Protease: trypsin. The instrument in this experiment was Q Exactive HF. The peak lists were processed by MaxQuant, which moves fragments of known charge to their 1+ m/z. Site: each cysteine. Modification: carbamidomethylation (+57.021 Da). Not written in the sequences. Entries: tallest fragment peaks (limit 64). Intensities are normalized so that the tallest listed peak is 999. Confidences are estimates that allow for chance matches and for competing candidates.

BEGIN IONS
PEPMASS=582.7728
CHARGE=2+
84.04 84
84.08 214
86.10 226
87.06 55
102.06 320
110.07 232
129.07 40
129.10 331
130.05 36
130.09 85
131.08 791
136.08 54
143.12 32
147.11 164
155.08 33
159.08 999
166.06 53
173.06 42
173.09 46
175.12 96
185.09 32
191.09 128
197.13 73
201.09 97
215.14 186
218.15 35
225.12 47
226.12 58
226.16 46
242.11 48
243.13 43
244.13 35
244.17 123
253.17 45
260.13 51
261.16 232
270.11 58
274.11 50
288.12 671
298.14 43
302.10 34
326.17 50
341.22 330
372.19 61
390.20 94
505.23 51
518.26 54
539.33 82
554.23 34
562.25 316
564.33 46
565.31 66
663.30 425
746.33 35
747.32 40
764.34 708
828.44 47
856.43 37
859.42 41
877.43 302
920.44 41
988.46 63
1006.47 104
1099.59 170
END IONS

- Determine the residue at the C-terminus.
  Lysine, K.

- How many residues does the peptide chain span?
  11 amino acid residues.

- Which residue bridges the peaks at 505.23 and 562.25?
  gap=57.02; residue=glycine (G); residue mass=57.02

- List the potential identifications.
  SAELTTGDENK
Estimated probability: 0.99

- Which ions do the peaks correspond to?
  immonium E-H2O = 84.04, immonium K-NH3 = 84.08, immonium L/I = 86.10, immonium N = 87.06, immonium E = 102.06, y1-H2O = 129.10, y1-NH3 = 130.09, a2 = 131.08, y1 = 147.11, b2 = 159.08, GD internal = 173.06, AE-CO internal = 173.09, LT-H2O internal = 197.13, AE internal = 201.09, LT internal = 215.14, EL-H2O internal = 225.12, EL internal = 243.13, y2-NH3 = 244.13, a3 = 260.13, y2 = 261.16, b3-H2O = 270.11, TGD internal = 274.11, b3 = 288.12, GDE internal = 302.10, y3-H2O = 372.19, y3 = 390.20, y4 = 505.23, y5 = 562.25, y6 = 663.30, y7-H2O = 746.33, y7-NH3 = 747.32, y7 = 764.34, y8-H2O = 859.42, y8 = 877.43, y9-H2O = 988.46, y9 = 1006.47

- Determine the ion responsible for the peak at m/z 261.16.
  That's y2 at m/z 261.16, in other words the last 2 residues (NK), charge 1+.

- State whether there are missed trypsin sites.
  It has none.

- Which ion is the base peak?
  The peak at m/z 159.08 comes from b2, that is, the first 2 residues (SA), charge 1+.